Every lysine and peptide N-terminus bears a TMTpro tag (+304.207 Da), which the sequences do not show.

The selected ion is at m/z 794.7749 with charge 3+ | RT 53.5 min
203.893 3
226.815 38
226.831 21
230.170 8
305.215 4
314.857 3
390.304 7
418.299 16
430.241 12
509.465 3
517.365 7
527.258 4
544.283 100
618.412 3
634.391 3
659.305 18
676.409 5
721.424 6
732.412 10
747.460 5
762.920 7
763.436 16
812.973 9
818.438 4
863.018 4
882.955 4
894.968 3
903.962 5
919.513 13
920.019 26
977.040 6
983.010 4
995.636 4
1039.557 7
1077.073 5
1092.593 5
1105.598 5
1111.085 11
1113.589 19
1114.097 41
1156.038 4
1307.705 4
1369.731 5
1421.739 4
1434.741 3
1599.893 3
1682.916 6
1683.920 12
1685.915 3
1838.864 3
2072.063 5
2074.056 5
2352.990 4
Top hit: IVTEGDKSSVVN[+0.9840]NPTGR
Chance of being right: 99%
Calculated monoisotopic mass: 2381.3047 Da; Cleavages seen: 11 of 16; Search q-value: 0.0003; Neutral mass: 2381.303 Da; Residues whose order the peaks leave open: G5-D6, P14-R17
Fragment assignments:
mz,ion
305.22,whole tag
390.30,a1
418.30,b1
430.24,y4
517.37,b2
527.26,y5-NH3
544.28,y5
618.41,b3
659.31,y6
676.41,b7(2+)
732.41,y11(2+)
747.46,b4
763.44,b9(2+)
812.97,b10(2+)
818.44,y13(2+)
882.96,y14(2+)
919.51,b6
920.02,b12(2+)
977.04,b13(2+)
983.01,y16(2+)

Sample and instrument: Protease used: trypsin. The instrument in this experiment was Orbitrap Fusion Lumos.